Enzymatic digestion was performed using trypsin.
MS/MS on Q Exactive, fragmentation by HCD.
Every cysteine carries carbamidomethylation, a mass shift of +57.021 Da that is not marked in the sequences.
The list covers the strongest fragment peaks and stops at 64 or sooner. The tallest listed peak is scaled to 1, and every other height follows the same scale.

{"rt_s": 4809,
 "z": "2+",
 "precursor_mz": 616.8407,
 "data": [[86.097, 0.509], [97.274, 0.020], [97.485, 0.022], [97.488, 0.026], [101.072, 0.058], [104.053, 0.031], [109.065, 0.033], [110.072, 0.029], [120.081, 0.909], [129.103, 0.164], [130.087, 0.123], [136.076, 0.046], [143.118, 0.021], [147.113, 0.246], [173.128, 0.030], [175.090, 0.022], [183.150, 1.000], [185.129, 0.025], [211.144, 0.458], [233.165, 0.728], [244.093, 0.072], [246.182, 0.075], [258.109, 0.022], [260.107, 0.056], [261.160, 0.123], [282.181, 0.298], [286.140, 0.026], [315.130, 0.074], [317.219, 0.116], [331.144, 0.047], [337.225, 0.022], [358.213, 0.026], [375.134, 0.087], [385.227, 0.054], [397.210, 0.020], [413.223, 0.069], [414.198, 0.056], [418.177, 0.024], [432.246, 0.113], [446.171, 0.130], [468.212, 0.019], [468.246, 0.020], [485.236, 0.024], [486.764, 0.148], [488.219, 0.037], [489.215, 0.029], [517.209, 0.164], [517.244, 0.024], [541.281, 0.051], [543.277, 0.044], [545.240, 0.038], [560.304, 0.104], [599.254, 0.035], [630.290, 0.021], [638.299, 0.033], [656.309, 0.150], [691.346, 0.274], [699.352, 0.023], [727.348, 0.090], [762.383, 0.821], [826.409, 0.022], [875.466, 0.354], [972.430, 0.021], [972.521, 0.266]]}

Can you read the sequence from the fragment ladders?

The precursor sits at m/z 616.8407 with charge 2+, so the neutral mass is 1231.667 Da.

y ions read from the C-terminal end; the starting point is water plus a proton (19.018):
y1 147.113: +128.095 = K
y2 246.182: +99.069 = V
y3 317.219: +71.037 = A
y4 432.246: +115.027 = D
y5 560.304: +128.058 = Q
y6 691.346: +131.042 = M
y7 762.383: +71.037 = A
y8 875.466: +113.083 = L/I
y9 972.521: +97.055 = P
Whole peptide (MH+) minus the last y ion: 260.15 = tentatively F + L/I, order unknown

b ions in order from the N-terminus, measured from a proton (1.007):
b2 261.160: +260.153 = tentatively F + L/I, order unknown
b3 358.213: +97.053 = P

Result: <260.153>PLAMQDAVK, incomplete where a mass is shown. L is written for L/I.

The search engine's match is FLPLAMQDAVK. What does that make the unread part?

FL accounts for the 260.153 gap (calc. 260.152).
The whole peptide comes to 1231.663 Da, against 1231.667 measured.

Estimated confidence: 0.99
Fragment ions: y1 (147.11); y2 (246.18); y3 (317.22); y4 (432.25); y5 (560.30); y6 (691.35); y7 (762.38); y8 (875.47); y9 (972.52); y9++ (486.76); b2 (261.16); b3 (358.21); y1-H2O (129.10); y1-NH3 (130.09); y5-NH3 (543.28); a2 (233.17); int(LP-CO) (183.15); int(LA) (185.13); int(LP) (211.14); int(QD) (244.09); int(MQ) (260.11); int(PLA) (282.18); int(DAV) (286.14); int(QDA) (315.13); int(AMQ) (331.14); int(MQD) (375.13); int(PLAM) (413.22); int(QDAV) (414.20); int(AMQD) (446.17); int(PLAMQ) (541.28); int(PLAMQD) (656.31); immonium L/I (86.10); immonium Q (101.07); immonium M (104.05); immonium F (120.08)